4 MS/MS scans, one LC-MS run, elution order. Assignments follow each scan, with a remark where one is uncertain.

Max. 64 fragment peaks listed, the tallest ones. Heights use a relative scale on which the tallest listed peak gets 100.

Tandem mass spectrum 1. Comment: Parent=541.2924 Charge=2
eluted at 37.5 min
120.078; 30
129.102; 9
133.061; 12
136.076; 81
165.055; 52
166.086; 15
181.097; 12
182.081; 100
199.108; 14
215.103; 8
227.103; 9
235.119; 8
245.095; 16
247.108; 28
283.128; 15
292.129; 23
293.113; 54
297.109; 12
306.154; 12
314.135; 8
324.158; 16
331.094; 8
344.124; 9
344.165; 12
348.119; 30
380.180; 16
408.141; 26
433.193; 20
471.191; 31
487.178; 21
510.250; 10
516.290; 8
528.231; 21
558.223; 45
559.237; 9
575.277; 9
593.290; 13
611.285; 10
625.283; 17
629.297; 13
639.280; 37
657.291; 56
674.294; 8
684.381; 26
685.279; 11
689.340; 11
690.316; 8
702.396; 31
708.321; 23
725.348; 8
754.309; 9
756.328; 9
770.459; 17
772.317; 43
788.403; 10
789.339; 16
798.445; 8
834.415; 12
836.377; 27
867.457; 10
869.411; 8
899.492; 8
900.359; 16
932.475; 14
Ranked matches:
1) APHPVTVPTY, 70%
Ion assignments: 136.08 imm Y; 182.08 y1+; 283.13 y2+; 306.15 b3+; 380.18 y3+; 684.38 b7-H2O+; 702.40 b7+
Likely also present: M(+15.99)PPESVDQY (2+, m/z 541.23): 245.10 b2+; 471.19 b4+; 558.22 b5+; 657.29 b6+; 772.32 b7+

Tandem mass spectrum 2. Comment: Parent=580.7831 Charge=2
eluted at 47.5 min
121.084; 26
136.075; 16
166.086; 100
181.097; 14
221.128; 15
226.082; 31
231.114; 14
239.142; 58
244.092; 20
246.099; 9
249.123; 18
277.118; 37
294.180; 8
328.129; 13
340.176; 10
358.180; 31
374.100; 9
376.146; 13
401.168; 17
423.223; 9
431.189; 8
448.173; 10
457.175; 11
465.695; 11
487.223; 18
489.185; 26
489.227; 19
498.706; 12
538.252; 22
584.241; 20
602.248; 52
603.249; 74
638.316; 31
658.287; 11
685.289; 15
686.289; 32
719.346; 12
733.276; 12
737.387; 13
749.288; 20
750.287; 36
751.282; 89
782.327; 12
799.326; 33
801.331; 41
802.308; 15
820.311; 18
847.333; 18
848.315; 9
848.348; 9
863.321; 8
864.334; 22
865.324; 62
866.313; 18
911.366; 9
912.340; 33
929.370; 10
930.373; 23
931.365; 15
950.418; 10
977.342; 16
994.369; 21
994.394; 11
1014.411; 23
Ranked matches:
1) LPNPSEVQNY, 35%
Ion assignments: 136.08 imm Y; 638.32 b6+; 737.39 b7+; 950.42 y8+

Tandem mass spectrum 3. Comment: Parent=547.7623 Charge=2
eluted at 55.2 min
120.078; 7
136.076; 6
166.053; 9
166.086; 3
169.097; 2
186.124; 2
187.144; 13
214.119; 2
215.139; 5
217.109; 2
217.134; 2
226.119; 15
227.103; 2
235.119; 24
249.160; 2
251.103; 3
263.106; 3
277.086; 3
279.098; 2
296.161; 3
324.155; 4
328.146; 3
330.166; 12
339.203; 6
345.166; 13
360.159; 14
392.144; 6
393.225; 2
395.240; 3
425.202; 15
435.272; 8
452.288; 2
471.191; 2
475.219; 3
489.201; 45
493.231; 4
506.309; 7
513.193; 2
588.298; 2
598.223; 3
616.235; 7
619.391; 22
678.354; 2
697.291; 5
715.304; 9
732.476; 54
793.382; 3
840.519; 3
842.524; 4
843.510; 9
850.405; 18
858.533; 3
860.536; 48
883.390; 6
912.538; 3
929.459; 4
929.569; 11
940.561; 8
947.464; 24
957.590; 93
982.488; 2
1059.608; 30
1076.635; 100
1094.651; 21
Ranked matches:
1) TLDYLPPEM(+15.99), 90%
Matched intensity: 17% | Cleavages seen: 6 of 8 | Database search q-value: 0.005
Ion assignments: 136.08 imm Y; 166.05 y1+; 187.14 a2+; 215.14 b2+; 277.09 y2-H2O+; 330.17 b3+; 392.14 y3+; 425.20 y4-CH4SO+; 471.19 y4-H2O+; 475.22 b4-H2O+; 489.20 y4+; 493.23 b4+; 588.30 b5-H2O+; 929.46 b8+
Likely also present: HPQIIIRAF (2+, m/z 547.83): 166.09 y1+; 235.12 b2+; 393.23 y3+; 506.31 y4+; 619.39 y5+; 732.48 y6+; 858.53 b7+; 860.54 y7+; 929.57 b8+; 957.59 y8+

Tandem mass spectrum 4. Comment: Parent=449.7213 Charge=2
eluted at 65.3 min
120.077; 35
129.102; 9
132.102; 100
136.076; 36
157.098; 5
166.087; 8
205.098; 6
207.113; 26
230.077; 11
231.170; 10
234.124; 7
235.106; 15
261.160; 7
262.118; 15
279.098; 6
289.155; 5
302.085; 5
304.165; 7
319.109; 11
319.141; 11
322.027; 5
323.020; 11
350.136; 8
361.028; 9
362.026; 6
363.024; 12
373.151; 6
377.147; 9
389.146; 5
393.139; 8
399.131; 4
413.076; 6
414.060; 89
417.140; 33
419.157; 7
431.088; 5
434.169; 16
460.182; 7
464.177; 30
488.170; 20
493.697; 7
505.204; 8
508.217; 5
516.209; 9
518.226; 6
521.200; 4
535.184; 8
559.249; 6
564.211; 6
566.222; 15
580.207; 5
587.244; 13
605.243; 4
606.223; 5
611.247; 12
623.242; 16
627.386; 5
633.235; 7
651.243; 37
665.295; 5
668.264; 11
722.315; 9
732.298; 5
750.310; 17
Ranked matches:
1) AYDNFGVL, 90%
Matched intensity: 41% | Cleavages seen: 6 of 7 | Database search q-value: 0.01
Ion assignments: 132.10 y1+; 136.08 imm Y; 207.11 a2+; 231.17 y2+; 235.11 b2+; 304.17 FGV internal; 319.14 NFG internal; 350.14 b3+; 377.15 DNF internal; 393.14 YDN internal; 434.17 DNFG internal; 464.18 b4+; 611.25 b5+; 651.24 b6-NH3+; 668.26 b6+; 750.31 b7-NH3+

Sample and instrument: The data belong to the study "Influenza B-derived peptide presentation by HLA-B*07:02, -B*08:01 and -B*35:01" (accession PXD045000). Organism(s): Homo sapiens. Experimental condition: strain: C1R.B*35:01; material: B-lymphoblastoid cells; genotype: transfected with HLA-B*35:01; treatment: uninfected; extract: HLA class I peptides immunopurified with W6/32 antibody; fraction: pool 4. Protease: none. The peptides were measured on Q Exactive.